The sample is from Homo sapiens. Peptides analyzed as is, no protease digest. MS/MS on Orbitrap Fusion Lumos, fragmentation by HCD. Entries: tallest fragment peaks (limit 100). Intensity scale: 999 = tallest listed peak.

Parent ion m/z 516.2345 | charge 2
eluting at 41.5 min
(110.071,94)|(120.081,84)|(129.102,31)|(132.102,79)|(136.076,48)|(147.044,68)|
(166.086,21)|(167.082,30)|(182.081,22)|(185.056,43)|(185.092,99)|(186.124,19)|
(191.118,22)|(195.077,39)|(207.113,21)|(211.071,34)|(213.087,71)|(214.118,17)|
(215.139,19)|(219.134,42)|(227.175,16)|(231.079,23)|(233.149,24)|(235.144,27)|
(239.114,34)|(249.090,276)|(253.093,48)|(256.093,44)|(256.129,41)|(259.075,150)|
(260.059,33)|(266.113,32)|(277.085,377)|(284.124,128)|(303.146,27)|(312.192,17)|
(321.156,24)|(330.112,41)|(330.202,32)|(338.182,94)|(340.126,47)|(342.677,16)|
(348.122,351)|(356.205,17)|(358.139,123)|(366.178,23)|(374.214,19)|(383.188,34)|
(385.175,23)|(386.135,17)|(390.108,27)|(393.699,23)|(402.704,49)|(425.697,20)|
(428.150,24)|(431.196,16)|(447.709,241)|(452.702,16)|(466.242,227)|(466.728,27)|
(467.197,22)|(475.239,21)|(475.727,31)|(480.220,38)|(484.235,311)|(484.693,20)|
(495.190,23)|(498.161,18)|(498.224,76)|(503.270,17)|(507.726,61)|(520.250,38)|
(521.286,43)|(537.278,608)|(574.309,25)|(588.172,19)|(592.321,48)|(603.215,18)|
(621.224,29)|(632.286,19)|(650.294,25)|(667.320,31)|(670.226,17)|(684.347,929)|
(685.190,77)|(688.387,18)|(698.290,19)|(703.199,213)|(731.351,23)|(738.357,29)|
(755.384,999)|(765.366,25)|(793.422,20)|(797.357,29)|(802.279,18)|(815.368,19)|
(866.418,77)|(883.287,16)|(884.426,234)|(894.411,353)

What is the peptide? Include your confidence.
M(ox)EAFAQRY
Assignment confidence: almost certain

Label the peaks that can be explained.
120.081 is imm(F); 136.076 is imm(Y); 182.081 is y1; 213.087 is b2-CH4SO; 249.090 is a2; 259.075 is b2-H2O; 277.085 is b2; 284.124 is b3-CH4SO; 321.156 is y2-NH3; 330.112 is b3-H2O; 338.182 is y2; 342.677 is y5^2; 348.122 is b3; 356.205 is internal AQR; 425.697 is b7^2; 431.196 is b4-CH4SO; 466.242 is y3; 467.197 is a4; 484.235 is precursor-CH4SO^2; 495.190 is b4; 503.270 is internal FAQR; 507.726 is precursor-NH3^2; 520.250 is y4-NH3; 537.278 is y4; 667.320 is y5-NH3; 684.347 is y5; 738.357 is y6-NH3; 755.384 is y6; 866.418 is y7-H2O; 884.426 is y7

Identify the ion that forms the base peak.
Assignment for m/z 755.384: y6, i.e. the last 6 residues (AFAQRY), charge 1+.

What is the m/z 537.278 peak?
The annotation at m/z 537.278 is y4, which stands for the last 4 residues (AQRY), charge 1+.